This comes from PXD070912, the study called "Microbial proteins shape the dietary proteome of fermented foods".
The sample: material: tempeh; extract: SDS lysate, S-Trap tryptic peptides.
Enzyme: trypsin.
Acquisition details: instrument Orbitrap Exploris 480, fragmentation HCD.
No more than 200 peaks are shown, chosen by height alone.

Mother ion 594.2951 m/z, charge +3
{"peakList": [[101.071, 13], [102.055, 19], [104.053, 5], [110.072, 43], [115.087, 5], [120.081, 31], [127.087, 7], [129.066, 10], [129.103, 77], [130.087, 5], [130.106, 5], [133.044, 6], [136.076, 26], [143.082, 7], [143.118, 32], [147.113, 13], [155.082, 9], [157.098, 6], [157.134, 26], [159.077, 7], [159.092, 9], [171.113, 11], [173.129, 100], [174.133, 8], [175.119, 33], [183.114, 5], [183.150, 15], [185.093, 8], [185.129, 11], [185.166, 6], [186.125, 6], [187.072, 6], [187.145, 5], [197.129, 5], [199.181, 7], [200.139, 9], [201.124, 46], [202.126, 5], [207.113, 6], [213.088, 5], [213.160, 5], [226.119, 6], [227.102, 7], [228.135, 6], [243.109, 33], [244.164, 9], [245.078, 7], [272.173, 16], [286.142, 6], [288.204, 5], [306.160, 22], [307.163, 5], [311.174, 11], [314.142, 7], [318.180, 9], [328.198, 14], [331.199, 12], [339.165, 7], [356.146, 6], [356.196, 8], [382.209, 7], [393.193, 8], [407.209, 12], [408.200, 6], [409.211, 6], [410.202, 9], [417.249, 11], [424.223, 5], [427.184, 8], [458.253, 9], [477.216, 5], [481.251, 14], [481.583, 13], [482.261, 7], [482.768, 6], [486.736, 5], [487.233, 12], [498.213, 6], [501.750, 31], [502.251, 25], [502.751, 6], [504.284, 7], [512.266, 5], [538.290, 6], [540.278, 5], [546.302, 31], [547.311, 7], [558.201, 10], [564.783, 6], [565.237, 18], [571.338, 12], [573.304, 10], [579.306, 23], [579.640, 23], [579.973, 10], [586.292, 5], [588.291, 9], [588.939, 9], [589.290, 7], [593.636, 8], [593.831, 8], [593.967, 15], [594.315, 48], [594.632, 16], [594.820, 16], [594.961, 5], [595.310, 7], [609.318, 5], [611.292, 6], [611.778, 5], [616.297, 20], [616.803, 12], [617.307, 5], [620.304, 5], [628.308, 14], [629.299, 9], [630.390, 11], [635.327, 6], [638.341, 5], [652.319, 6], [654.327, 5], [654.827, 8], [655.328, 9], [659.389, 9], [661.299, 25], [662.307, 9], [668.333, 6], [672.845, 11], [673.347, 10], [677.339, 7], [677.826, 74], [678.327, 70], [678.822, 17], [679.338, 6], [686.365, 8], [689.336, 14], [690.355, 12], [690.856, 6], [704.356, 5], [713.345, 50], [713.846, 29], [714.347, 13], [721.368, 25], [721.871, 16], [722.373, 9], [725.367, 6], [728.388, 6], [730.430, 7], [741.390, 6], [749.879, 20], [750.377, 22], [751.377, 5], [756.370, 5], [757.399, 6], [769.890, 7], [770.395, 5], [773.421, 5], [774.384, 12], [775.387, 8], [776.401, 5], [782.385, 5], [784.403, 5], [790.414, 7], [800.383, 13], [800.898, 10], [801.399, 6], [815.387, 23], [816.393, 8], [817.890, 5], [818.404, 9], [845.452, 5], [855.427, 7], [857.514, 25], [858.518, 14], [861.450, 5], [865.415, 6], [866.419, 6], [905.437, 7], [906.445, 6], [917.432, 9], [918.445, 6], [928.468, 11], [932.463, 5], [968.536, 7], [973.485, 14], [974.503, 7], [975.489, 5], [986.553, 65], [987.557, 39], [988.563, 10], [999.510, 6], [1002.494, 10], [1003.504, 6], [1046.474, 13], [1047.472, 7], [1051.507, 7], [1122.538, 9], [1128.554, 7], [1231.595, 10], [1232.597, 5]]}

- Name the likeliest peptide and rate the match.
  AGNIAPEEALHIGDSMR (99%)

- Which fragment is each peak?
  677.83 -> y12++, 678.33 -> y12++ isotope, 713.35 -> y13++, 110.07 -> immonium H, 175.12 -> y1, 243.11 -> b3, 713.85 -> y13++ isotope, 661.30 -> y6-NH3, 815.39 -> y7, 306.16 -> y2, 102.06 -> immonium E, 565.24 -> y5, 328.20 -> a4, 101.07 -> a2, 714.35 -> y13++ 2nd isotope, 928.47 -> y8, 129.07 -> b2, 410.20 -> b5-NH3, 588.29 -> p-H2O+++, 629.30 -> y11++, 818.40 -> y15-NH3++, 662.31 -> y6-NH3 isotope, 393.19 -> y3, 816.39 -> y7 isotope, 427.18 -> internal APEE, 356.20 -> b4, 855.43 -> y16++, 769.89 -> y14++, 339.17 -> b4-NH3, 1128.55 -> y10, 286.14 -> internal IGD, 408.20 -> y7++, 564.78 -> y10++, 999.51 -> y9, 356.15 -> internal PEE, 104.05 -> immonium M, 307.16 -> y2 isotope, 770.40 -> y14++ isotope